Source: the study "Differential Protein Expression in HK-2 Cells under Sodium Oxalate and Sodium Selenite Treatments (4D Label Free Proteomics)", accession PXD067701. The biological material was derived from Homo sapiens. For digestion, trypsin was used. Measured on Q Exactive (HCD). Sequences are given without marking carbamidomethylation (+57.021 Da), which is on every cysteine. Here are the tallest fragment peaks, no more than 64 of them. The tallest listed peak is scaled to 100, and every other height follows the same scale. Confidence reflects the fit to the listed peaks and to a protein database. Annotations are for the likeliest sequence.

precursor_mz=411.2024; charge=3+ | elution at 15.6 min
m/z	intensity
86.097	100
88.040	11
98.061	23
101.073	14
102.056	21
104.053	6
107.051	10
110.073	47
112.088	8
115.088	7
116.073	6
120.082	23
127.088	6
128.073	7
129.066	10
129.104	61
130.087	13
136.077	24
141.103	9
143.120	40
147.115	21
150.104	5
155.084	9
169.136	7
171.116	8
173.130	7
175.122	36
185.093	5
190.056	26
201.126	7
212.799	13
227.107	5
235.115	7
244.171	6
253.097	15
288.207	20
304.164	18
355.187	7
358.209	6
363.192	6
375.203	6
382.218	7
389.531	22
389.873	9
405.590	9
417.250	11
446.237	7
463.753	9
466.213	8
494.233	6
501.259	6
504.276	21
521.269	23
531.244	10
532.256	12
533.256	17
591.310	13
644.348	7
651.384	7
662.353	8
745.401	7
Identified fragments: y1 (175.122), y2 (304.164), y3 (417.250), y4 (504.276), y5 (591.310), y6 (662.353), y9²⁺ (531.244), b2 (171.116), y6-H2O (644.348), a2 (143.120), immonium L/I (86.097), immonium D (88.040), immonium E (102.056), immonium M (104.053), immonium H (110.073), immonium R-NH3 (112.088)
Sequence: GLDHM(ox)ASSIER - 99%
Mods: oxidation on M5
Monoisotopic mass: 1230.5663 Da
Mass error: +15.5 ppm
Cleavages seen: 7 of 10
Organism: Homo sapiens
Precursor neutral mass: 1230.585 Da
Specificity: one end was not made by the enzyme